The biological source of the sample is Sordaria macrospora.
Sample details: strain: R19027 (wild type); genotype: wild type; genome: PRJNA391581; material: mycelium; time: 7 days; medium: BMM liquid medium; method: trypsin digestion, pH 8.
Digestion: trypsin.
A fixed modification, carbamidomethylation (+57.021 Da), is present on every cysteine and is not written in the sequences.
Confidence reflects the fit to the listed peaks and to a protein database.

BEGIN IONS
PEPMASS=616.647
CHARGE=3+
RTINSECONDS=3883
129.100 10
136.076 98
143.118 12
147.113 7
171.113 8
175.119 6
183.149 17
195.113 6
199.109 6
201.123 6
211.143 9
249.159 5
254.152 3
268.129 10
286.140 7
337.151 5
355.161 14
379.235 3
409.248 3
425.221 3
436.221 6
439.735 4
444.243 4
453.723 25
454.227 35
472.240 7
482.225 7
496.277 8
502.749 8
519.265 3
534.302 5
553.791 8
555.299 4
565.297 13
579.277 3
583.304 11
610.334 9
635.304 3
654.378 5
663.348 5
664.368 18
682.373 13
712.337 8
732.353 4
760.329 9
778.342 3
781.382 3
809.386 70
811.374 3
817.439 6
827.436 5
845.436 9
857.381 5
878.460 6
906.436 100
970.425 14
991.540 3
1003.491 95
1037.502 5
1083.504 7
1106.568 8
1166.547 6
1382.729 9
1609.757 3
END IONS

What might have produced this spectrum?
PLPTSSVYPPPSAEFMK
Chance of being right: 0.99

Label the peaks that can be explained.
- 906.436: y8
- 136.076: imm Y
- 1003.491: y9
- 809.386: y7
- 453.723: y8++
- 664.368: b7-H2O
- 183.149: a2
- 682.373: b7
- 565.297: b6-H2O
- 583.304: b6
- 268.129: PTS-H2O internal
- 845.436: b8
- 211.143: b2
- 712.337: y6
- 171.113: PT-CO internal
- 496.277: b5
- 286.140: PTS internal
- 472.240: PTSSV internal
- 482.225: PPSAE internal
- 147.113: y1
- 199.109: PT internal
- 1166.547: y10
- 195.113: PP internal
- 827.436: b8-H2O
- 654.378: a7
- 635.304: PTSSVY internal
- 409.248: b4
- 425.221: y3
- 579.277: PPPSAE internal

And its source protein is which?
Lincomycin-condensing protein lmbA (SMACR_04456, A0A8S8ZUP2), residues 2 to 18.

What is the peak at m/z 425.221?
That's y3 at m/z 425.221, in other words the last 3 residues (FMK), charge 1+.

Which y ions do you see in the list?
y1, y3, y6, y7, y8, y9 and y10.